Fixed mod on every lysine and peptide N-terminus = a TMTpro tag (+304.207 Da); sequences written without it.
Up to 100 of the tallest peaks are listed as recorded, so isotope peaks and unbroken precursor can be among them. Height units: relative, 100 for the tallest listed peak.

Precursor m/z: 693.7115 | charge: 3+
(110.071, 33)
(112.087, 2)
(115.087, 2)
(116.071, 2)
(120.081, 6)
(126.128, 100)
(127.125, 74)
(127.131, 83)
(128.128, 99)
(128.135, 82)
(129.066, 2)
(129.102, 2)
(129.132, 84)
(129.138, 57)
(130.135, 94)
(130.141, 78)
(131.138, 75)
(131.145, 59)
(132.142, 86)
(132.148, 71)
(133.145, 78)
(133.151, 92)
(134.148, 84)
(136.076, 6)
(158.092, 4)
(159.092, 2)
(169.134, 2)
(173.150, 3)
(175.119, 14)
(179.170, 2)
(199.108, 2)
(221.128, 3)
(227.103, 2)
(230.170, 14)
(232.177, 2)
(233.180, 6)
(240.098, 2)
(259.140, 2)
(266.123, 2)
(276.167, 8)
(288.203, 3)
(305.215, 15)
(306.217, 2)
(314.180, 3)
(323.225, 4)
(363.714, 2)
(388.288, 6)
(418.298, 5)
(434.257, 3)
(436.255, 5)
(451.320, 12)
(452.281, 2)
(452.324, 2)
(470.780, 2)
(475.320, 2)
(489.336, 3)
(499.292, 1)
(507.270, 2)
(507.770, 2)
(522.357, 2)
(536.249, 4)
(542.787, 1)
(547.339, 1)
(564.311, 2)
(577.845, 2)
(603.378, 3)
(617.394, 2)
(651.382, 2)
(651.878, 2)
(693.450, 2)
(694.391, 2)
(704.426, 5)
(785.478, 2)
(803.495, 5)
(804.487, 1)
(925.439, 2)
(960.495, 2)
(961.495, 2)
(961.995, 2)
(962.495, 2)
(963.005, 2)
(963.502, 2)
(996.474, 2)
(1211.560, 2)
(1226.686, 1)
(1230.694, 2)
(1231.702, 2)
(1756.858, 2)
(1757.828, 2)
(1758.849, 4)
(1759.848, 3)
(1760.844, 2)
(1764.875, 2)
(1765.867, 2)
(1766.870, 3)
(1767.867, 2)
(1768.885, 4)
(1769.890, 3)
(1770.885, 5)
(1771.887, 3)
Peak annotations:
imm. R-NH3 112.09
imm. F 120.08
reporter 126.13
reporter 127.13
reporter 127.13
reporter 128.13
reporter 128.14
reporter 129.13
reporter 129.14
reporter 130.14
reporter 130.14
reporter 131.14
reporter 131.15
reporter 132.14
reporter 132.15
reporter 133.15
reporter 133.15
reporter 134.15
y1-NH3 158.09
y1 175.12
y2-NH3 259.14
y2 276.17
intact tag 305.22
intact tag iso1 306.22
b1 436.26
y4 536.25
b5 2+ 577.85
b6 2+ 651.38
b6 2+ iso1 651.88
y7 925.44
y8 996.47
y10 1211.56
Proposed peptide: MKSQAFIEMETR
Match confidence: confident
Molecular formula: C78[13C]14H153N19[15N]4O26S2 | Calculated mass: 2078.1150 Da | Mass error: -1.1 ppm | Share of listed intensity explained: 86% | Bonds covered: 8 of 11 | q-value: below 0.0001 | Protein match: Matrin-3 (MATR3, P43243) | Position in protein: 531-542 | Species: Homo sapiens | Stretches of unproven order: S3-Q4, I7-E8, M9-E10

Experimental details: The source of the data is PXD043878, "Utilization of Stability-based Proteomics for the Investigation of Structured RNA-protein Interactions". The sample material stems from Homo sapiens. Enzymatic digestion was performed using trypsin. Measured on Orbitrap Exploris 480 (HCD).